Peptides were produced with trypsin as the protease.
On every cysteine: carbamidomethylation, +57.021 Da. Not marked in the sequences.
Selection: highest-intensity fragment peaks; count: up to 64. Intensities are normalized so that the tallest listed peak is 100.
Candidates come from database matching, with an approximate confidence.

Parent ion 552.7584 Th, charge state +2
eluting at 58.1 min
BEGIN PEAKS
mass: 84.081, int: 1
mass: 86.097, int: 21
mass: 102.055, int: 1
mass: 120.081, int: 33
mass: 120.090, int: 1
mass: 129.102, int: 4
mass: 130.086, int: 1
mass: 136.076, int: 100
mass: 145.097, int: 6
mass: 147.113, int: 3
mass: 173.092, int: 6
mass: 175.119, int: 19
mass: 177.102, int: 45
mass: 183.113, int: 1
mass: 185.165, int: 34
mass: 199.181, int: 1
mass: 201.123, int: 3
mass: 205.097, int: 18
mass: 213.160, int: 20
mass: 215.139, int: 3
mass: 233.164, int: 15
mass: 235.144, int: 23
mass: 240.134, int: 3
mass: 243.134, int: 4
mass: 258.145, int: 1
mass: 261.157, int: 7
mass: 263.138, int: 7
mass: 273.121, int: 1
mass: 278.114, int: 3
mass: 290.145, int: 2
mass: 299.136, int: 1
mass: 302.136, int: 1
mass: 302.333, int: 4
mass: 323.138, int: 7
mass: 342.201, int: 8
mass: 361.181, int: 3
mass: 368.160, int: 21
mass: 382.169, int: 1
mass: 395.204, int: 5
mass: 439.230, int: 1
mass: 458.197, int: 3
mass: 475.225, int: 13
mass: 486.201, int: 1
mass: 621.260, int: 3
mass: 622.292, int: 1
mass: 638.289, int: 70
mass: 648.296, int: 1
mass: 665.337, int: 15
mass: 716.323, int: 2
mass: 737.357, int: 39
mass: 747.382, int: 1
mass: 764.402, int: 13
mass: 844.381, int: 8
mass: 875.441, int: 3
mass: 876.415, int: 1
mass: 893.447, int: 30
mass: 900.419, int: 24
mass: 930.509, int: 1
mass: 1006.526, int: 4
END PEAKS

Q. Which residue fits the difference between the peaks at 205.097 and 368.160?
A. The peaks are 163.063 apart, matching tyrosine (Y) with residue mass 163.063.

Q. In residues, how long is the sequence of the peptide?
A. Residues: 9.

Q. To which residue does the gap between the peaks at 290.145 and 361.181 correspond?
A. The separation is 71.036, consistent with alanine (A) at residue mass 71.037.

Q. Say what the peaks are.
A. 136.076 is immonium Y; 638.289 is y5; 177.102 is a2; 737.357 is y6; 120.081 is immonium F; 900.419 is y7; 235.144 is int(YV-CO); 368.160 is b3; 175.119 is y1; 205.097 is b2; 475.225 is y4; 263.138 is int(YV); 361.181 is y3; 621.260 is y5-NH3; 458.197 is y4-NH3; 278.114 is int(YN); 290.145 is y2; 273.121 is y2-NH3

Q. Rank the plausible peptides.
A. {"GFYVYNADR": "near certain"}

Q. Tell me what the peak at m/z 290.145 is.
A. mz=290.145; ion=y2; description=the last 2 residues (DR), charge 1+

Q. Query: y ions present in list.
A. y1, y2, y3, y4, y5, y6 and y7.

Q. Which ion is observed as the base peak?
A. For m/z 136.076, the assignment is immonium Y: the immonium ion of tyrosine.